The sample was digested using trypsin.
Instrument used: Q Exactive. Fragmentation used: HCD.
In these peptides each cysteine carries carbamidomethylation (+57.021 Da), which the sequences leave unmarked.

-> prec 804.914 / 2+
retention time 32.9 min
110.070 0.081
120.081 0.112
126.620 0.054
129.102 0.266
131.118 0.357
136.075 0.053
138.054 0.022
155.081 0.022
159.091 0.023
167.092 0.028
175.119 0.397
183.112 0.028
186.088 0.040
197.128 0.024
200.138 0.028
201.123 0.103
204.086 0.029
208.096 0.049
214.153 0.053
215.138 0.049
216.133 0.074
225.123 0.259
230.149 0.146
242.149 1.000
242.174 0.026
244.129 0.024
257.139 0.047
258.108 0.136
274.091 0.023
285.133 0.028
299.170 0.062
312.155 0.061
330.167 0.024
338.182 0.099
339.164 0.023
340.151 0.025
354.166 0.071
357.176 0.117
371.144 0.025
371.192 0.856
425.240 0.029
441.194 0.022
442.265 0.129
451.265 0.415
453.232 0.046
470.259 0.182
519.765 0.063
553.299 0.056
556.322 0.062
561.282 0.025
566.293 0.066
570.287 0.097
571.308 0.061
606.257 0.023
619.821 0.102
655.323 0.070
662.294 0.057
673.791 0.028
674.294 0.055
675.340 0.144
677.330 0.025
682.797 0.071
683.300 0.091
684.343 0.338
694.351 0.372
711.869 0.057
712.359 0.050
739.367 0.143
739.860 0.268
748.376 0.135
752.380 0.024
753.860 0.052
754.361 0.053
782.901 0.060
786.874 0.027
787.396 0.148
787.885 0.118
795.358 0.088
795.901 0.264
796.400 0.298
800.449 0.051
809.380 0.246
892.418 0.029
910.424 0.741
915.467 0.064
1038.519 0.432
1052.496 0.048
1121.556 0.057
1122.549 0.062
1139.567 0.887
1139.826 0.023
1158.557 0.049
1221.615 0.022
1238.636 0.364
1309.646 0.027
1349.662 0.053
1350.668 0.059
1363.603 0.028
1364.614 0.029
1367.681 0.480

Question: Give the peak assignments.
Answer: [(175.119, "y1"), (338.182, "y2"), (451.265, "y3"), (566.293, "y4"), (694.351, "y5"), (809.380, "y6"), (910.424, "y7"), (1038.519, "y8"), (519.765, "y8++"), (1139.567, "y9"), (570.287, "y9++"), (1238.636, "y10"), (619.821, "y10++"), (1367.681, "y11"), (684.343, "y11++"), (748.376, "y12++"), (242.149, "b2"), (371.192, "b3"), (470.259, "b4"), (571.308, "b5"), (800.449, "b7"), (1158.557, "b10"), (677.330, "y5-NH3"), (892.418, "y7-H2O"), (1121.556, "y9-H2O"), (1122.549, "y9-NH3"), (561.282, "y9-H2O++"), (1221.615, "y10-NH3"), (1349.662, "y11-H2O"), (675.340, "y11-H2O++"), (739.367, "y12-H2O++"), (739.860, "y12-NH3++"), (225.123, "b2-NH3"), (354.166, "b3-NH3"), (453.232, "b4-NH3"), (553.299, "b5-H2O"), (214.153, "a2"), (442.265, "a4"), (795.901, "parent-H2O++"), (796.400, "parent-NH3++"), (183.112, "int VT-H2O"), (201.123, "int VT"), (230.149, "int TK"), (258.108, "int QE"), (312.155, "int EVT-H2O"), (330.167, "int EVT"), (339.164, "int QEV-H2O"), (357.176, "int QEV"), (136.075, "Y immonium"), (1350.668, "y11-H2O isotope")]

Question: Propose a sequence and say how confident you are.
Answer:
1. LQEVTKTDQDLYR | 99%

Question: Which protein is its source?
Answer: Receptor-type tyrosine-protein phosphatase kappa (PTPRK, Q15262), residues 257 to 269.

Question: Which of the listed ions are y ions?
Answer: y1, y2, y3, y4, y5, y6, y7, y8, y9, y10, y11 and y12.